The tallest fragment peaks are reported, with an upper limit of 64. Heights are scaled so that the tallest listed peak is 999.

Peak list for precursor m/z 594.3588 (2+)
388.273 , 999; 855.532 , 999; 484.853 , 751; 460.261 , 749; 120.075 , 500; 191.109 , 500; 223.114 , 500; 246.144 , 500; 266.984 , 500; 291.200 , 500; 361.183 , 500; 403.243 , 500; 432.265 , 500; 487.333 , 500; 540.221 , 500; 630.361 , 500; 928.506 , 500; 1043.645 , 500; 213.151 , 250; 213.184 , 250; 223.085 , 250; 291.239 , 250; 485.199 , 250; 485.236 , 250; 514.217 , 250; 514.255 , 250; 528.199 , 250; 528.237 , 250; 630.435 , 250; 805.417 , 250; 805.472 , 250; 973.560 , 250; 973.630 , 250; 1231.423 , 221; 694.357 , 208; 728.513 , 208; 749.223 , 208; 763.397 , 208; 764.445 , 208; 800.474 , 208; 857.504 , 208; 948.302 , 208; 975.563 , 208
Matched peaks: y2 +PK[iTRAQ4plex] 388.27, y3 +V 487.33, b2 +[iTRAQ4plex]-ES 361.18, b3 +V 460.26, b5 +IG 630.36, b7 +AV 800.47, a3 432.27
Putative IDs:
- [iTRAQ4plex]-ESVIGAVPK[iTRAQ4plex]	probable
PTMs: an iTRAQ 4-plex tag on the N-terminus and an iTRAQ 4-plex tag on K9
Share of listed intensity explained: 24%
Bonds covered: 5 of 8
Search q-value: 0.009
From protein: Thioredoxin (COLO4_33803, A0A1R3GR96)
Location: 165-173
Protein's organism: Corchorus olitorius

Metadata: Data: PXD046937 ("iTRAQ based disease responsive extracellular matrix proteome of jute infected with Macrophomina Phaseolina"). The origin of the sample is Corchorus olitorius. Experimental condition: run type: fraction series; material: seedling extracellular matrix; extract: CaCl2-extracted cell wall proteins; itraq mix: uninfected control (114), Macrophomina phaseolina infected 24 h (115), 48 h (116), 96 h (117); fraction: SCX fraction 2. Protease: trypsin. These spectra were measured on TripleTOF 6600.